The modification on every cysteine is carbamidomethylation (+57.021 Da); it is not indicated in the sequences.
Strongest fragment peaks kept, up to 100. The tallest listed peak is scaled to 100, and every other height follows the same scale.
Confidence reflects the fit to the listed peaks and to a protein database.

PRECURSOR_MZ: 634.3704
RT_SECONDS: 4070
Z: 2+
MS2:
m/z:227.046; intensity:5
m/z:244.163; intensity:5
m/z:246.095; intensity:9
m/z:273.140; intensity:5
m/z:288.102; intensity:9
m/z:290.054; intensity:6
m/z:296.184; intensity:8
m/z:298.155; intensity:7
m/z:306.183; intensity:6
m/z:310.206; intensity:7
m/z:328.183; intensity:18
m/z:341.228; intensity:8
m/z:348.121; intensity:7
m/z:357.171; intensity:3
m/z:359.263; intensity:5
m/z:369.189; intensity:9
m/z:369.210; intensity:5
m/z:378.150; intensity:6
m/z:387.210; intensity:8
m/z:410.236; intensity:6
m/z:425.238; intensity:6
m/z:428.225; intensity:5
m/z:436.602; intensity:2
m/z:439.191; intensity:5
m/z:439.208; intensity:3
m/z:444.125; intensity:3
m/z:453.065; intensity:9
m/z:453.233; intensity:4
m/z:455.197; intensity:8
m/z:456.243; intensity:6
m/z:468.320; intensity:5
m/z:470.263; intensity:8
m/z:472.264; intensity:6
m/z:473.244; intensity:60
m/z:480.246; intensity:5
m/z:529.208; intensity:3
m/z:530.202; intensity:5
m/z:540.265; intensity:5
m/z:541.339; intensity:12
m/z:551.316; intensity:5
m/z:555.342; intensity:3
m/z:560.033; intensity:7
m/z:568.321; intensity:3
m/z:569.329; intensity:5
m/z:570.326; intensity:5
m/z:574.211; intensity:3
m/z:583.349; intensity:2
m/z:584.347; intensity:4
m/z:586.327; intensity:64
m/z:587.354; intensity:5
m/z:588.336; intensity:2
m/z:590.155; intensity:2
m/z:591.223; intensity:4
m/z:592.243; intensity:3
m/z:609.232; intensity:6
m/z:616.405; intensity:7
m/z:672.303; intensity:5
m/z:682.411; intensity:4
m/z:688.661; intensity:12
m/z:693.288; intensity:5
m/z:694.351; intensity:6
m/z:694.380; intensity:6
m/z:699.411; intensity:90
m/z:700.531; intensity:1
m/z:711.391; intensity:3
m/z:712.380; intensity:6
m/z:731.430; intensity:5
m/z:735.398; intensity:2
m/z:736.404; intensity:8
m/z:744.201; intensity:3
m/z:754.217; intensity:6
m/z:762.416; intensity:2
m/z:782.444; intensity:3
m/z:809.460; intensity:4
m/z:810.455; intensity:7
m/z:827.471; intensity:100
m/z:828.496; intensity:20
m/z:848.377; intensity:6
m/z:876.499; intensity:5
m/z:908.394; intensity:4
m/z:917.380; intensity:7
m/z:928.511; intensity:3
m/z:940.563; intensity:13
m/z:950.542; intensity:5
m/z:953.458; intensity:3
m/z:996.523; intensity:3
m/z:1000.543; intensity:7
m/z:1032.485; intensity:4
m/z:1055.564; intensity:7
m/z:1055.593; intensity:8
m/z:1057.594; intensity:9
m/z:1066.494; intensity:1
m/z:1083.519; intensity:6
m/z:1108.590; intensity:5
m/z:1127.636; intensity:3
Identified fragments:
- 473.244: y_5
- 586.327: y_6 +I
- 699.411: y_7 +L
- 827.471: y_8 +Q
- 940.563: y_9 +I
- 1055.593: y_10 +D
- 328.183: b_3 +VLD
- 569.329: b_5 +IQ
- 682.411: b_6 +L
- 369.189: y_4-NH3
- 568.321: y_6-H2O
- 809.460: y_8-H2O
- 810.455: y_8-NH3
- 551.316: b_5-H2O
- 470.263: internal-LDIQ
Match: VLDIQLISPGGR (prob. 0.99)
PTMs: none; Theoretical neutral mass: 1266.7296 Da; Bond coverage: 6 of 11; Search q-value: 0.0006; Precursor neutral mass: 1266.726 Da; Order taken from the database: V1-L2, S8-R12

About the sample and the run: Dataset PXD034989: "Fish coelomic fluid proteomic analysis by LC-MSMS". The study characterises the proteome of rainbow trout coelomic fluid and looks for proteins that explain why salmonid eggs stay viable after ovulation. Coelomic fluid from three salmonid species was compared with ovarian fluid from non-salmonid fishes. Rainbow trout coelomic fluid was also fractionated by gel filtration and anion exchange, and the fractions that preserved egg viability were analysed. The protease here was trypsin. The instrument was timsTOF Pro.